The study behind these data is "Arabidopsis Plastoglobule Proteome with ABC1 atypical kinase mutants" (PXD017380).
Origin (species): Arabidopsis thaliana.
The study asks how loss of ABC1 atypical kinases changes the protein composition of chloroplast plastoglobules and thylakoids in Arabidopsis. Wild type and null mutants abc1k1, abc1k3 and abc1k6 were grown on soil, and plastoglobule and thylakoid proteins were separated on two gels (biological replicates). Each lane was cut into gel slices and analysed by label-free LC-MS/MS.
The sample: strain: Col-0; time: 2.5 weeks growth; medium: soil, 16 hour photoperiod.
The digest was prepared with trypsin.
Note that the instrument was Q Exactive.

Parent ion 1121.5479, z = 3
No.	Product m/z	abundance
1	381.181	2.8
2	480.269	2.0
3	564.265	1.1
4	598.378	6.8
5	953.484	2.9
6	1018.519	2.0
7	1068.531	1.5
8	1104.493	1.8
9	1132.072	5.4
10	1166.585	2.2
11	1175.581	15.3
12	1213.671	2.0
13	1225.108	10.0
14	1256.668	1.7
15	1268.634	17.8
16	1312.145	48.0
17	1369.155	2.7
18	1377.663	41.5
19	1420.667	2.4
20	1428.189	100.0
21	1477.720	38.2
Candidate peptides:
1. GFGFVTMSSVSEVEAAAQQFNGYELDGRPLR | 0.90
Elemental formula: C148H224N40O48S
Calculated mass: 3361.6037 Da
Precursor mass error: +5.4 ppm
Share of listed intensity explained: 94%
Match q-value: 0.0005
Peak identities:
| m/z | ion |
|---|---|
| 1428.189 | y(26)++ |
| 1312.145 | y(24)++ |
| 1377.663 | y(25)++ |
| 1477.720 | y(27)++ |
| 1268.634 | y(23)++ |
| 1175.581 | y(21)++ |
| 1225.108 | y(22)++ |
| 598.378 | y(5) |
| 1132.072 | y(20)++ |
| 953.484 | y(17)++ |
| 1369.155 | y(25)-NH3++ |
| 1166.585 | y(21)-H2O++ |